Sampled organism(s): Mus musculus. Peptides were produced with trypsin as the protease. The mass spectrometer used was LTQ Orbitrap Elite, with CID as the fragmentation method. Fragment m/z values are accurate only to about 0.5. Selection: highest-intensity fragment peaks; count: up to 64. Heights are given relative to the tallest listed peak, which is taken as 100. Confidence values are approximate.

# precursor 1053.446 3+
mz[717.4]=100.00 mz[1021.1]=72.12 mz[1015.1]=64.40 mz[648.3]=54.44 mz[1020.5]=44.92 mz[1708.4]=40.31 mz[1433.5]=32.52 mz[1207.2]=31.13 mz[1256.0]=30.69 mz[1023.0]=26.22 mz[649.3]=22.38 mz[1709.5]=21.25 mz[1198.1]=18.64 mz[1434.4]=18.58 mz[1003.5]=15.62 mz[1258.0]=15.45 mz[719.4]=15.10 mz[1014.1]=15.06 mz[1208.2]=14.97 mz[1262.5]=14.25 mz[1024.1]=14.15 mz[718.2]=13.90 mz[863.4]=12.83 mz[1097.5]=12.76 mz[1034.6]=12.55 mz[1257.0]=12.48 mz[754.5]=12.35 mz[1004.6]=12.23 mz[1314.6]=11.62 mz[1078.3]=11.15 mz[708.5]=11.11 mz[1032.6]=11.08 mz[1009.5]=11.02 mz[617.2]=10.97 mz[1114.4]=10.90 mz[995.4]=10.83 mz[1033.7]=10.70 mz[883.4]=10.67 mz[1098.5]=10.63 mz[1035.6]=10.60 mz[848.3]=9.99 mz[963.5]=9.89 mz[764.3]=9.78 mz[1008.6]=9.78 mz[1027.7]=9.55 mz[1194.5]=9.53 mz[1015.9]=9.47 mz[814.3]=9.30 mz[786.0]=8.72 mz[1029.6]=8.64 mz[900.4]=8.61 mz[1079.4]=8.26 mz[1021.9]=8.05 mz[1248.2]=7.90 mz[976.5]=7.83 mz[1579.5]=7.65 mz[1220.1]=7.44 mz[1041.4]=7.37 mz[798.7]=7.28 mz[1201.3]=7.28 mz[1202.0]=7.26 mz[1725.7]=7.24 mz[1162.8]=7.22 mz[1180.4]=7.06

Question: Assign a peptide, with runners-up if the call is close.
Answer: QREMLLEDVGS(ph)EEEPEEDDEAPFQEK
Confidence in the match: high, 90%

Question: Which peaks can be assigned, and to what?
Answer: 648.3 y_5 | 719.4 y_6 | 848.3 y_7 | 963.5 y_8 | 1078.3 y_9 | 1433.5 y_12 | 717.4 y_12++ | 1023.0 y_17++ | 1194.5 y_20++ | 900.4 b_7 | 1015.1 b_8 | 1114.4 b_9 | 798.7 b_13++ | 1725.7 b_14 | 863.4 b_14++ | 976.5 b_16++ | 1041.4 b_17++ | 1256.0 b_21++ | 1202.0 y_21-H3PO4++ | 883.4 b_7-NH3 | 1097.5 b_9-NH3 | 1579.5 b_13-NH3 | 814.3 b_14-H3PO4++ | 1207.2 y_10 or b_21-H3PO4++ | 1021.1 p-H3PO4+++ | 649.3 y_5 13C | 1015.9 b_8 13C | 1079.4 y_9 13C | 1434.4 y_12 13C

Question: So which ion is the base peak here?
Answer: m/z 717.4 represents y_12++, namely the last 12 residues (PEEDDEAPFQEK), charge 2+.

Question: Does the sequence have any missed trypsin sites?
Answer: The chain stayed uncut after R2, which makes 1.

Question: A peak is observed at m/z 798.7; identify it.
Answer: mz=798.7; ion=b_13++; description=the first 13 residues (QREMLLEDVGSEE), charge 2+